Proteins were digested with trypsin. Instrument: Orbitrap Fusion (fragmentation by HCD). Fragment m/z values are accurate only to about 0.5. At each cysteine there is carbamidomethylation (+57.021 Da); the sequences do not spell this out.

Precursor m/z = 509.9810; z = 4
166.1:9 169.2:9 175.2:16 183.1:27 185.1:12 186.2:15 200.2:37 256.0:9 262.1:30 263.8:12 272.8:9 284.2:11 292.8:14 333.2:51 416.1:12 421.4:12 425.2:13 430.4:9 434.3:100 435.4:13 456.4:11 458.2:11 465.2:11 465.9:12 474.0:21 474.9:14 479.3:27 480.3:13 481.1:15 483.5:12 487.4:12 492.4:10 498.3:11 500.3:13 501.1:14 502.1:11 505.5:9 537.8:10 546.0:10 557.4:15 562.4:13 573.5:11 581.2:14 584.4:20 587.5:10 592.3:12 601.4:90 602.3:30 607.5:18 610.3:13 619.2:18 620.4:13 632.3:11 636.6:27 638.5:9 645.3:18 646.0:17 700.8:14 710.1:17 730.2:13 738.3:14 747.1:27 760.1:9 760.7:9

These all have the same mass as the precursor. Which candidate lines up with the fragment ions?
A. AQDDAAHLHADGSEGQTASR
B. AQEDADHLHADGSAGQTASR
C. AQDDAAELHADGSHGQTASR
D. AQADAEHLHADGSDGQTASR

A = AQDDAAHLHADGSEGQTASR.

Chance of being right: 99%
Marked peaks: y1 at 175.2 | y2 at 262.1 | y3 at 333.2 | y4 at 434.3 | y5 at 562.4 | y6 at 619.2 | b2 at 200.2 | b5 at 501.1 | b11^2 at 573.5 | b13^2 at 645.3 | b14^2 at 710.1 | b15^2 at 738.3 | b12^2 or y6-18 at 601.4 | y4 M+1 at 435.4